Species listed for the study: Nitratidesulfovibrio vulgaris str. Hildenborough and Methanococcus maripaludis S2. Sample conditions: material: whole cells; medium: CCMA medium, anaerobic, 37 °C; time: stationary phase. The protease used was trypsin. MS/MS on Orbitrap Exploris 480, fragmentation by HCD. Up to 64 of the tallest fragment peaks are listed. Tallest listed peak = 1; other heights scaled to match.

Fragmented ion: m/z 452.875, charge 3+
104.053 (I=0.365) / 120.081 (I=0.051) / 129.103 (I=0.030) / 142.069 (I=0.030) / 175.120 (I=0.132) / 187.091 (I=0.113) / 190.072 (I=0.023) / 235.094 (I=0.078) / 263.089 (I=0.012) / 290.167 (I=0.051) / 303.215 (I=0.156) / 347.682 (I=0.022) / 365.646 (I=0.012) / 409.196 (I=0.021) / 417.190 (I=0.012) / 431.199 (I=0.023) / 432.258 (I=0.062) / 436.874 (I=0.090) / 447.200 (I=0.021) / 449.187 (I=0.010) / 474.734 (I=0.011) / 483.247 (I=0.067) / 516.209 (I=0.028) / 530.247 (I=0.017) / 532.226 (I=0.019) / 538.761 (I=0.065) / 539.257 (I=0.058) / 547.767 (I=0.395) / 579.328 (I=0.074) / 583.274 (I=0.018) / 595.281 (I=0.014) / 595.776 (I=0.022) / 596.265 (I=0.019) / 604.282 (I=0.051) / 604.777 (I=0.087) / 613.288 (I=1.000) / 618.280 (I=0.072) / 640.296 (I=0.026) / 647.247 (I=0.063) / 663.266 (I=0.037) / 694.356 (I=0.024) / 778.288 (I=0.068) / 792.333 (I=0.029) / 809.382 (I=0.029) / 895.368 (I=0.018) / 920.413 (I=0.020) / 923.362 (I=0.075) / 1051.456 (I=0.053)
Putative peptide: MMERDDFEKR
Estimated confidence: firm
Modified residues: none
Elemental formula: C55H89N17O19S2
Matched intensity: 79%
Backbone bonds with an ion: 9 of 9
Source protein: Tyrosine--tRNA ligase (tyrS, Q72DH6)
Precursor neutral mass: 1355.603 Da
Residues the ladder does not order: none
Interpreted peaks:
104.053 → immonium M
120.081 → immonium F
175.120 → y1
235.094 → a2
263.089 → b2
290.167 → y4 2+
303.215 → y2
347.682 → y5 2+
409.196 → y9 3+
432.258 → y3
447.200 → precursor-NH3 3+
474.734 → y7-NH3 2+
483.247 → y7 2+
516.209 → internal-ERDD
538.761 → y8-H2O 2+
539.257 → y8-NH3 2+
547.767 → y8 2+
579.328 → y4
604.282 → y9-H2O 2+
604.777 → y9-NH3 2+
613.288 → y9 2+
663.266 → b5
694.356 → y5
778.288 → b6
809.382 → y6